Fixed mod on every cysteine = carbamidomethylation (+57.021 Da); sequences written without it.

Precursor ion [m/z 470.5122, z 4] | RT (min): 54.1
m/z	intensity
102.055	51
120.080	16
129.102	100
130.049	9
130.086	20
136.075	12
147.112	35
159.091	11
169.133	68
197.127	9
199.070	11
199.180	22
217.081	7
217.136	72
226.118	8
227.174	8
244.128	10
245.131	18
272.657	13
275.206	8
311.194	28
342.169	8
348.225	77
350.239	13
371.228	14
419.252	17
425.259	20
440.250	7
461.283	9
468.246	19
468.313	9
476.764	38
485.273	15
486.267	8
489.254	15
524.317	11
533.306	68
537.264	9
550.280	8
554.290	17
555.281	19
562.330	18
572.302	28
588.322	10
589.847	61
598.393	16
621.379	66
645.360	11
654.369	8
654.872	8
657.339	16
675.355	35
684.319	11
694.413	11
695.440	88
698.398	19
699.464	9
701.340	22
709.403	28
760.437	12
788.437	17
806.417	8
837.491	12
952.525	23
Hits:
  KIENSELLDKFTWKK - very strong, 99%
Modifications: none; Chemical formula: C87H139N21O25; Mass error: -2.9 ppm; Protein: Zinc finger CCCH-type antiviral protein 1 (ZC3HAV1, Q7Z2W4); Protein's organism: Homo sapiens; Order not shown by the fragments: K1-E3
Labelled peaks: 129.102 is y1-H2O | 533.306 is y8^2+ | 589.847 is y9^2+ | 102.055 is immonium E | 476.764 is y7^2+ | 147.112 is y1 | 709.403 is y5 | 572.302 is b5 | 952.525 is y7 | 701.340 is b6 | 130.086 is y1-NH3 | 468.246 is b4-NH3 | 555.281 is b5-NH3 | 562.330 is y4 | 554.290 is b5-H2O | 419.252 is y6^2+ | 120.080 is immonium F | 485.273 is b4 | 371.228 is b3 | 837.491 is y6 | 159.091 is immonium W | 645.360 is y10-H2O^2+ | 684.319 is b6-NH3 | 461.283 is y3 | 654.872 is y10^2+ 13C | 275.206 is y2 | 342.169 is b6-H2O^2+ | 654.369 is y10^2+
Likely interfering peptide: RFQGVSLPVHLR (3+, m/z 470.28): 425.259 is y3 | 489.254 is b4 | 588.322 is b5 | 621.379 is y5 | 675.355 is b6 | 788.437 is b7

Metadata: Material from Homo sapiens was analysed. Conditions of this sample: extract: whole proteome; method: triplex SILAC (light/medium/heavy), basic reversed-phase fractionation, Q Exactive; silac mix: light lenalidomide 1 uM, medium lenalidomide 10 uM, heavy DMSO; fraction: 18. The enzyme used for digestion was trypsin. The method of fragmentation was HCD.